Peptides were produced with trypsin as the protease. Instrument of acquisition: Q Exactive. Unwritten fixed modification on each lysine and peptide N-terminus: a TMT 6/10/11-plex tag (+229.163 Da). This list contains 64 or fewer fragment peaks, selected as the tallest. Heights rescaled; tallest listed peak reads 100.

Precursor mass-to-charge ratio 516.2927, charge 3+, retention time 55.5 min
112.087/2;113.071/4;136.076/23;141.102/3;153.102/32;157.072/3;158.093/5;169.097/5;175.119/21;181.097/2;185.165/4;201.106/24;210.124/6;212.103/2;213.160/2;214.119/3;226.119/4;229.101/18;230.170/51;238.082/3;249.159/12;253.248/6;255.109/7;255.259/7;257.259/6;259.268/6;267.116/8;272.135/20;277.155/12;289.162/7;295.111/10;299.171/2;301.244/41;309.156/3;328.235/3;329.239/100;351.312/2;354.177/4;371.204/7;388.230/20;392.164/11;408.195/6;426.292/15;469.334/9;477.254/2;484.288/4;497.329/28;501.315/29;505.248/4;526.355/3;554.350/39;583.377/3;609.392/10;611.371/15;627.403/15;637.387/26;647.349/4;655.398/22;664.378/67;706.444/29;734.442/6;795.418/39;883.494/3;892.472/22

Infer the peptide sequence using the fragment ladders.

The precursor m/z of 516.2927 at charge 3+ translates to a neutral mass of 1545.856 Da.

y series from the C-terminal end, starting value H2O + H+ (19.018):
y1 175.119: +156.101 = R
y2 289.162: +114.043 = N
y3 388.230: +99.068 = V
y4 501.315: +113.085 = L/I
y5 664.378: +163.063 = Y
y6 795.418: +131.040 = M
y7 892.472: +97.054 = P
Last y ion to MH+: 654.39 = a gap, left open

The b ladder begins at 1.007 (a proton) and is read from the N-terminus:
b1 329.239: +328.232 = V with the terminal +229.16
b2 426.292: +97.053 = P
b3 497.329: +71.037 = A
b4 554.350: +57.021 = G
b5 655.398: +101.048 = T
b7 883.494: +228.096 = maybe D + L/I, or E + V, or M + P, or N + N; order not shown

Answer: the peptide is VPAGTPMYLVNR, with calculated mass 1545.854 Da. The mass differences alone cannot distinguish L from I.

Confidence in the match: 99%
Assigned peaks: 329.239 (b1), 664.378 (y5), 230.170 (whole tag), 301.244 (a1), 554.350 (b4), 795.418 (y6), 501.315 (y4), 497.329 (b3), 637.387 (b5-H2O), 201.106 (int PM-CO), 136.076 (Y immonium), 655.398 (b5), 892.472 (y7), 175.119 (y1), 388.230 (y3), 272.135 (y2-NH3), 229.101 (int PM), 426.292 (b2), 627.403 (a5), 249.159 (int YL-CO), 277.155 (int YL), 392.164 (int PMY), 295.111 (int MY), 469.334 (a3), 267.116 (int MY-CO), 289.162 (y2), 371.204 (y3-NH3), 734.442 (b6-H2O), 408.195 (int MYL), 169.097 (int PA), 158.093 (y1-NH3), 505.248 (int PMYL), 226.119 (int PAG), 647.349 (y5-NH3), 484.288 (y4-NH3), 185.165 (int LV-CO), 214.119 (int VN), 526.355 (a4), 141.102 (int PA-CO), 883.494 (b7), 112.087 (R-NH3 immonium), 213.160 (int LV)